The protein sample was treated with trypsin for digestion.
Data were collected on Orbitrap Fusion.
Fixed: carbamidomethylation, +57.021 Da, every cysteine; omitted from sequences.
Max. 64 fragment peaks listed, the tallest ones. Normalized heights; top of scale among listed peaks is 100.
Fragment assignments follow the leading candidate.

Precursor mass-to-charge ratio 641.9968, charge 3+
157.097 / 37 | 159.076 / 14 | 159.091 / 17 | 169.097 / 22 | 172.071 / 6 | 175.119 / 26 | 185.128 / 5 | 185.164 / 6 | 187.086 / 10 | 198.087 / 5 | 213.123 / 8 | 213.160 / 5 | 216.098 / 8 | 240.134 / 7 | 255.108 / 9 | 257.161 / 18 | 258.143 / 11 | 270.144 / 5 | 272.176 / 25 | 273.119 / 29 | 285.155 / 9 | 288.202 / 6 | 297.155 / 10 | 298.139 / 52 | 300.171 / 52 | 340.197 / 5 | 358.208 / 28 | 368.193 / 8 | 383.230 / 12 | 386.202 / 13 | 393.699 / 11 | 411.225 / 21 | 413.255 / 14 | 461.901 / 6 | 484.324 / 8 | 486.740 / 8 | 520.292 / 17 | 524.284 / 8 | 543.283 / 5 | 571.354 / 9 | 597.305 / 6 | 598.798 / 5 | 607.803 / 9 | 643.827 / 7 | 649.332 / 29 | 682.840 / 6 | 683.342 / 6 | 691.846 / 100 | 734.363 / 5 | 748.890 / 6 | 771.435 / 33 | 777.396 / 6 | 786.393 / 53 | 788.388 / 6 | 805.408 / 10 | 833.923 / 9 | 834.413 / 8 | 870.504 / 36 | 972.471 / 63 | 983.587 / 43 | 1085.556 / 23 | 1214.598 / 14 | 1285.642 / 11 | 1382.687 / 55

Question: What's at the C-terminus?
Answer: Arginine (R).

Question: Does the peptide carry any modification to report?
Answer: No modification to report.

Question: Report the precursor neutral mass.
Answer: 1922.969 Da. Working: subtract the proton mass 1.00728 from the m/z, then multiply by 3.

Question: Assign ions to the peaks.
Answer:
157.097 → b2
159.076 → internal TG
159.091 → immonium W
169.097 → internal PA
172.071 → internal GGG
175.119 → y1
198.087 → internal TGG-H2O
216.098 → internal TGG
240.134 → b3-H2O
258.143 → b3
272.176 → internal IW-CO
273.119 → internal TGGG
285.155 → internal GGGL
288.202 → y2
297.155 → b4-H2O
298.139 → internal PAE
300.171 → internal IW
393.699 → y6 2+
411.225 → internal LPAE
486.740 → y7 2+
520.292 → y4
524.284 → b7-H2O
543.283 → y8 2+
597.305 → internal PAEIW
598.798 → y9-H2O 2+
607.803 → y9 2+
649.332 → y5
682.840 → y11-H2O 2+
683.342 → y11-H2O 2+ isotope
691.846 → y11 2+
734.363 → internal PAEIWH
786.393 → y6
805.408 → y14 2+
833.923 → y15 2+
972.471 → y7
1085.556 → y8
1214.598 → y9
1285.642 → y10
1382.687 → y11

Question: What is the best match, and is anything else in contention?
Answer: {"GVTGGGLPAEIWHETMIR": "99%"}

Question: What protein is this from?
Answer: peptidoglycan glycosyltransferase (SPO3725, Q5LM39, Ruegeria pomeroyi), residues 724 to 741.

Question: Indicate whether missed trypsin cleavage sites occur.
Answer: Zero missed sites.